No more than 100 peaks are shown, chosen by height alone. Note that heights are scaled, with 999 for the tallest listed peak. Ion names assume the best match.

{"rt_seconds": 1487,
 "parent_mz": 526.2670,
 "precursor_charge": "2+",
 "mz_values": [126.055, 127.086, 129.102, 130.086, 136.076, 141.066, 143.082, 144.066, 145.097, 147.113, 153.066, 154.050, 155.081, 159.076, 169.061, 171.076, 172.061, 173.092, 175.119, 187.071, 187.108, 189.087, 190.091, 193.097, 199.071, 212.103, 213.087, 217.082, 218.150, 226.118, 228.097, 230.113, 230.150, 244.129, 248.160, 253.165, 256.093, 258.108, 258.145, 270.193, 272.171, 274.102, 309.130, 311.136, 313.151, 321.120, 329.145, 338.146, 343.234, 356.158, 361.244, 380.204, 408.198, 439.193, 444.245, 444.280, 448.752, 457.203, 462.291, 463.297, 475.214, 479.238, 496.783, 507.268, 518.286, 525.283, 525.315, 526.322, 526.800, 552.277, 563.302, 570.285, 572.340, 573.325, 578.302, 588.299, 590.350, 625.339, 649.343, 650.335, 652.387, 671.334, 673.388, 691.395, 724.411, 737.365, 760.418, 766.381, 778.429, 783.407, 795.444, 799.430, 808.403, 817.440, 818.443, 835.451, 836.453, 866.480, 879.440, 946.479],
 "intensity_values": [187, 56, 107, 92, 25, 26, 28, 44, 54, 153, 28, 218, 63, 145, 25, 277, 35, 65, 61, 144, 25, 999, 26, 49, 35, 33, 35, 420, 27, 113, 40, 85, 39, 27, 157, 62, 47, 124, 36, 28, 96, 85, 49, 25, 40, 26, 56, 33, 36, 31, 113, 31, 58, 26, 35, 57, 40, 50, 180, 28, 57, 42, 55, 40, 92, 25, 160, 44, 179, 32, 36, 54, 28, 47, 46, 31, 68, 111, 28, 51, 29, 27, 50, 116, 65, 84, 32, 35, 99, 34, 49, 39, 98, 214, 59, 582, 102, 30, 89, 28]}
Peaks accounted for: {"147.113": "y1 +K", "248.160": "y2 +T", "361.244": "y3 +L", "462.291": "y4 +T", "590.350": "y5 +Q", "691.395": "y6 +T", "778.429": "y7 +S", "835.451": "y8 +G", "217.082": "b2 +SE", "274.102": "b3 +G", "129.102": "y1-H2O", "130.086": "y1-NH3", "230.150": "y2-H2O", "343.234": "y3-H2O", "444.280": "y4-H2O", "572.340": "y5-H2O", "573.325": "y5-NH3", "673.388": "y6-H2O", "760.418": "y7-H2O", "817.440": "y8-H2O", "946.479": "y9-H2O", "199.071": "b2-H2O", "256.093": "b3-H2O", "189.087": "a2", "159.076": "internal EG-CO", "169.061": "internal EG-H2O", "187.071": "internal EG", "212.103": "internal TQ-H2O", "230.113": "internal TQ", "444.245": "internal TQTL", "190.091": "a2 13C", "463.297": "y4 13C", "818.443": "y8-H2O 13C", "836.453": "y8 13C"}
Assignment: SEGSTQTLTK (prob. 99%)
Mods: none; Molecular formula: C42H74N12O19; Intensity explained: 53%; Bond coverage: 8 of 9; Species: Homo sapiens; Neutral mass: 1050.519 Da; Order not shown by the fragments: S1-E2

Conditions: The specimen is from Homo sapiens. The fragmentation method was HCD.